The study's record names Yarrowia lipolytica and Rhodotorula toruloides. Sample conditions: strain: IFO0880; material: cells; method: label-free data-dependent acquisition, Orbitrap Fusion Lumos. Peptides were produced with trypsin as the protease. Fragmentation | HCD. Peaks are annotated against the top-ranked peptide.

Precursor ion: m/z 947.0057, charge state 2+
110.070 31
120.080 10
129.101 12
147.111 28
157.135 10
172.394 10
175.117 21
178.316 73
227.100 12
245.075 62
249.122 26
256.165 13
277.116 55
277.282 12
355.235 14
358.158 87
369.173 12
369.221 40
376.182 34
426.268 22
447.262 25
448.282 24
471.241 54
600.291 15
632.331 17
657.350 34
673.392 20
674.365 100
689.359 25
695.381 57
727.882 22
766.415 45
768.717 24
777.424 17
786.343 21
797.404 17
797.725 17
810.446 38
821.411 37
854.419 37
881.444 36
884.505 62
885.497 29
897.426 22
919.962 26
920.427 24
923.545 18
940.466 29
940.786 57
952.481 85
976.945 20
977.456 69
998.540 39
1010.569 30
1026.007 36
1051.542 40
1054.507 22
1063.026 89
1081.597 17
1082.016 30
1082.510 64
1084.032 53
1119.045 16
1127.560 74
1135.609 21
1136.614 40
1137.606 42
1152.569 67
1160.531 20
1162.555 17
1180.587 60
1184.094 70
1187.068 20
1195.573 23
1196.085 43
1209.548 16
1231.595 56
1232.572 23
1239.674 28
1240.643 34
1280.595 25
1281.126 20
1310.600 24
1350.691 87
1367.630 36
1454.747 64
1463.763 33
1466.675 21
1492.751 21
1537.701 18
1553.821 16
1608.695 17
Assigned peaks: 175.117 -> y1, 369.221 -> y3, 695.381 -> y6, 766.415 -> y7, 881.444 -> y8, 952.481 -> y9, 1051.542 -> y10, 1180.587 -> y11, 1350.691 -> y13, 1463.763 -> y14
Leading candidate: ASLSALGLEVADAPQTPPR 99%
Modified residues: none
Chemical formula: C82H137N23O28
Calculated mass: 1892.0003 Da
Precursor error: -1.8 ppm
Share of listed intensity explained: 16%
Bonds covered: 10 of 18
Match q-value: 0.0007
Residues whose order the peaks leave open: A1-A5, G7-L8, P14-T16
Another precursor seems to contribute: FEVASHDFGGIAIDNHQNPLPESTLK/3 at m/z 946.13, with 147.111 -> y1, 277.116 -> b2, 376.182 -> b3, 674.365 -> y6, 884.505 -> y8, 998.540 -> y9, 1160.531 -> b11